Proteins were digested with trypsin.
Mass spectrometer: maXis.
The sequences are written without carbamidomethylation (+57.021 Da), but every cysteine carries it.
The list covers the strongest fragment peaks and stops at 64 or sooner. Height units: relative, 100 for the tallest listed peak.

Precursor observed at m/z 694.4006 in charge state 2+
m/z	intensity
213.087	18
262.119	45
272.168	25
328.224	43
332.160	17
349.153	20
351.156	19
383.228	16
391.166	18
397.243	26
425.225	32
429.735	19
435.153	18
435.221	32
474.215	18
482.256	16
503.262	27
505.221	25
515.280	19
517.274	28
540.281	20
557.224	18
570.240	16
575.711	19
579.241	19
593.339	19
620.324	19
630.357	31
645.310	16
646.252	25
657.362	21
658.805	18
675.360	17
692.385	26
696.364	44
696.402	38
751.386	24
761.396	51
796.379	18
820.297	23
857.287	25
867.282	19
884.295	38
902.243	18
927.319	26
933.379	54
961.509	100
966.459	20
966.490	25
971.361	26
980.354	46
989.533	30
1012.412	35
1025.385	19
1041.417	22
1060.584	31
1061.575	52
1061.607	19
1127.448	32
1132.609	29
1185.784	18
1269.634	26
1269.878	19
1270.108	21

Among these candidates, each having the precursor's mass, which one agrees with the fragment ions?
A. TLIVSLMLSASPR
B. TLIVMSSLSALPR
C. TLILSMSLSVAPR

A; TLIVSLMLSASPR.

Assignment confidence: confident, 99%
Labelled peaks: 272.17 y(2) | 328.22 b(3) | 517.27 y(5) | 630.36 y(6) | 761.40 y(7) | 961.51 y(9) | 1060.58 y(10)